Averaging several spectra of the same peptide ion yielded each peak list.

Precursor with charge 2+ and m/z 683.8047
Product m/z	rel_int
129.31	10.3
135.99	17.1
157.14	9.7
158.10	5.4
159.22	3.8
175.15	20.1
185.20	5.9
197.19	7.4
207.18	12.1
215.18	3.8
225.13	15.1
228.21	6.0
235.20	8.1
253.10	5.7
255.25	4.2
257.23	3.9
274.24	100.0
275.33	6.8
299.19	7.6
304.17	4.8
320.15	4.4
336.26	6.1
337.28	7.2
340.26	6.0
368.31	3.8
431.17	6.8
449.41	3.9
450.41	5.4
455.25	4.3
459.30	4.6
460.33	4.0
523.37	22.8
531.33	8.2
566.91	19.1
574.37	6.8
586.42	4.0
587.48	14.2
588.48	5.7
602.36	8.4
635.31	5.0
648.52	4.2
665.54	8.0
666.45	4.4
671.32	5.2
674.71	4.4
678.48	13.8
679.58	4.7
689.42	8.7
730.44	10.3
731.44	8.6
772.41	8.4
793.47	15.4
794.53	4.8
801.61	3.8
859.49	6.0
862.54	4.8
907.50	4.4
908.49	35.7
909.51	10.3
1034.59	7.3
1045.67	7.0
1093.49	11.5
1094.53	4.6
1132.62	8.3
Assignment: YASHDDFAADVR, high, 99%
PTMs: none
Share of listed intensity explained: 60%
Bond coverage: 10 of 11
Order not fixed by the main ion series: A9-D10
Fragment ions:
- 175.15: y1
- 274.24: y2
- 460.33: y4
- 531.33: y5
- 678.48: y6
- 793.47: y7
- 908.49: y8
- 1045.67: y9
- 523.37: y9²⁺
- 1132.62: y10
- 566.91: y10²⁺
- 602.36: y11²⁺
- 235.20: b2
- 459.30: b4
- 574.37: b5
- 689.42: b6
- 907.50: b8
- 1093.49: b10
- 157.14: y1-H2O
- 257.23: y2-NH3
- 304.17: b3-H2O
- 671.32: b6-H2O
- 207.18: a2
- 679.58: y6 isotope
- 794.53: y7 isotope
- 909.51: y8 isotope
- 1094.53: b10 isotope

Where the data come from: The biological material was derived from Zea mays. The spectra were recorded with HCD fragmentation. Fragment tolerance: 0.5 m/z.